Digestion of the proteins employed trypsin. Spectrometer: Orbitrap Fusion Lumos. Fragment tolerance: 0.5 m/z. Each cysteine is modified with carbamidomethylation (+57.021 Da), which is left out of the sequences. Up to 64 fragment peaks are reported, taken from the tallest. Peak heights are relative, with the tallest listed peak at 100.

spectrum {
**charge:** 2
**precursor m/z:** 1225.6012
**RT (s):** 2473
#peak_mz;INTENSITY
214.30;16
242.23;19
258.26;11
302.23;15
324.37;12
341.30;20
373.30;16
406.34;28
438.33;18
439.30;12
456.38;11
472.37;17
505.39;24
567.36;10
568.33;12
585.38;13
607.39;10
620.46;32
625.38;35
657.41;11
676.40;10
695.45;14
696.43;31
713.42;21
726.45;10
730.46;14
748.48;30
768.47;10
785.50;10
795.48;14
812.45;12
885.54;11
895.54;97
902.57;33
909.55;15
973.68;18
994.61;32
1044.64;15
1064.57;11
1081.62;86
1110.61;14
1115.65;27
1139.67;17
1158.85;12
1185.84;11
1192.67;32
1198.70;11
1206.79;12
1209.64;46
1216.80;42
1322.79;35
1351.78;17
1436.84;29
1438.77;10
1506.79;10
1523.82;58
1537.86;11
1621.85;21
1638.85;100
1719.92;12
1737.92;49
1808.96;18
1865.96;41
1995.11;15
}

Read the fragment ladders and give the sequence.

Precursor m/z 1225.6012, charge 2+, neutral mass 2449.188 Da.

y series | from C-terminus | start H2O + H+ (19.018):
y? 406.34: +387.32 = an unread stretch
y? 505.39: +99.05 = V
y? 620.46: +115.07 = D
y? 748.48: +128.02 = K/Q
y? 895.54: +147.06 = F
y? 994.61: +99.07 = V
y? 1081.62: +87.01 = S
y? 1209.64: +128.02 = K/Q
y? 1322.79: +113.15 = L/I
y? 1436.84: +114.05 = N
y? 1523.82: +86.98 = S
y? 1638.85: +115.03 = D
y? 1737.92: +99.07 = V
y? 1808.96: +71.04 = A
y? 1865.96: +57.00 = G
y? 1995.11: +129.15 = E
Interval from the last y ion to the full peptide (MH+): 455.09 = an unread stretch

b series from the N-terminal end, starting value H+ (1.007):
b2 242.23: +241.22 = a gap consistent with K/Q + L/I
b3 341.30: +99.07 = V
b4 456.38: +115.08 = D
b5 585.38: +129.00 = E
b? 713.42: +128.04 = a gap consistent with K/Q, or A + G
b? 812.45: +99.03 = V

Together the steps give [241.22]VDEGAVDSNL(K/Q)SVF(K/Q)DV[387.32], with each open stretch written as its mass. Each L may be isoleucine.

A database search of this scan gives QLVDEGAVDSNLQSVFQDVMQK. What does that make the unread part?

QL accounts for the 241.22 gap (calc. 241.143).
MQK accounts for the 387.32 gap (calc. 387.194).
The peptide's calculated mass is 2449.180 Da.

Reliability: secure
Fragment assignments: y3 +MQK (406.34); y4 +V (505.39); y5 +D (620.46); y6 +Q (748.48); y7 +F (895.54); y8 +V (994.61); y9 +S (1081.62); y10 +Q (1209.64); y11 +L (1322.79); y12 +N (1436.84); y13 +S (1523.82); y14 +D (1638.85); y15 +V (1737.92); y16 +A (1808.96); y17 +G (1865.96); y18 +E (1995.11); b2 +QL (242.23); b3 +V (341.30); b4 +D (456.38); b5 +E (585.38); b7 +GA (713.42); b8 +V (812.45); y2-NH3 (258.26); y6-H2O (730.46); y9-NH3 (1064.57); y10-NH3 (1192.67); y13-NH3 (1506.79); y14-NH3 (1621.85); y15-H2O (1719.92); b3-NH3 (324.37); b4-H2O (438.33); b5-H2O (567.36); b5-NH3 (568.33); b6-NH3 (625.38); b7-H2O (695.45); b7-NH3 (696.43); b8-NH3 (795.48); b9-H2O (909.55); b11-H2O (1110.61); b13-H2O (1351.78); b14-H2O (1438.77); b15-H2O (1537.86); a2 (214.30); parent-H2O^2+ (1216.80)